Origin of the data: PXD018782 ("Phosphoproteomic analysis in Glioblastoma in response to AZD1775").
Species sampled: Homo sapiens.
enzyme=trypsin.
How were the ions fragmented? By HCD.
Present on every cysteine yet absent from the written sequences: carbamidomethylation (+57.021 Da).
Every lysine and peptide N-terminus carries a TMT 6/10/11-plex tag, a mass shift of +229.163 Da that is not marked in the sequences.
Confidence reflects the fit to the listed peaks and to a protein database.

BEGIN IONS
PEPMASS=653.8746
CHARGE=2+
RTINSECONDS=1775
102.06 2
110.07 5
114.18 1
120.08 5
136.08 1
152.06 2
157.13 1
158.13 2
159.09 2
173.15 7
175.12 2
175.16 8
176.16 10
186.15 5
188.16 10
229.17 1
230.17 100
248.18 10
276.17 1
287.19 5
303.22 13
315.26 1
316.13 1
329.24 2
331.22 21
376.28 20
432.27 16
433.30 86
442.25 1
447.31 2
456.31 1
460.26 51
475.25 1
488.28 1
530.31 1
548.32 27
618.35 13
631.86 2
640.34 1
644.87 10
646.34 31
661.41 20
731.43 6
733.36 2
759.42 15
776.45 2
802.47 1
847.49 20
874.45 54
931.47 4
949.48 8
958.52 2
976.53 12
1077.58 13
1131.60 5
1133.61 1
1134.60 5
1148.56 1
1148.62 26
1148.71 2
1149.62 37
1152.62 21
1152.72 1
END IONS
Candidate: TEWLDGK
Posterior probability: 99%
Modified residues: only the fixed ones; Molecular formula: C54[13C]8H97N11[15N]2O17; Calculated monoisotopic mass: 1305.7334 Da; Precursor mass error: +0.9 ppm; Bond coverage: 6 of 6; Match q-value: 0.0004; Stretches of unproven order: none
Fragment ions:
102.06 → imm(E)
159.09 → imm(W)
230.17 → whole tag
303.22 → a1+
316.13 → int EW
331.22 → b1+
376.28 → y1+
432.27 → a2+
433.30 → y2+
442.25 → b2-H2O+
460.26 → b2+
530.31 → y3-H2O+
548.32 → y3+
618.35 → a3+
644.87 → p-H2O++
646.34 → b3+
661.41 → y4+
731.43 → a4+
759.42 → b4+
847.49 → y5+
874.45 → b5+
931.47 → b6+
958.52 → y6-H2O+
976.53 → y6+